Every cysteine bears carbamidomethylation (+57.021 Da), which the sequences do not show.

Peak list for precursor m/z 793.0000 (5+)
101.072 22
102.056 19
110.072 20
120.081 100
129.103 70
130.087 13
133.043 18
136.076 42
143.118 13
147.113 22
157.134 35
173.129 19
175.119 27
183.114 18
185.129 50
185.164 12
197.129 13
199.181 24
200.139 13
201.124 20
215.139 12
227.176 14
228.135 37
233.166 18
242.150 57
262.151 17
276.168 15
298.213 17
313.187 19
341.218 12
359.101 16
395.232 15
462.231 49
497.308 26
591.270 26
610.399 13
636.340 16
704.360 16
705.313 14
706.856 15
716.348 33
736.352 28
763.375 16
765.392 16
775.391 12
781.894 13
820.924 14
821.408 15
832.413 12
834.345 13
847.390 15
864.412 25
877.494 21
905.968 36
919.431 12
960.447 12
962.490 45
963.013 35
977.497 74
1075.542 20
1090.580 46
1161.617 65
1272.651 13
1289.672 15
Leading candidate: EYREKVETELQGVCDTVLGLLDSHLIKEAGDAESR selected as M+1, probability 85%; EYREKVETELQ(+0.98)GVCDTVLGLLDSHLIKEAGDAESR, probability 5%
Either deamidation, or the instrument picked a heavier isotope.
Modifications: only the fixed ones
Calculated mass: 3958.9582 Da
Explained intensity: 26%
From protein: 14-3-3 protein sigma (SFN, P31947)
Location: 83-117
Precursor neutral mass: 3959.964 Da (M+1 peak)
Peak annotations (first sequence):
175.119 y_1
262.151 y_2
462.231 y_4
705.313 y_7
834.345 y_8
1075.542 y_10
706.856 y_13^2
820.924 y_15^2
905.968 y_17^2
736.352 b_19^3
962.490 b_25^3
960.447 b_16-H2O^2
102.056 a_1
101.072 imm. Q
110.072 imm. H
133.043 imm. C(cam)
136.076 imm. Y

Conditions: Sample from Homo sapiens. Sample details: material: peripheral blood mononuclear cells; treatment: untreated control; extract: cytoplasmic proteins; method: LC-MS/MS, Q Exactive. Proteins were proteolysed with trypsin. Note that fragmentation was by HCD.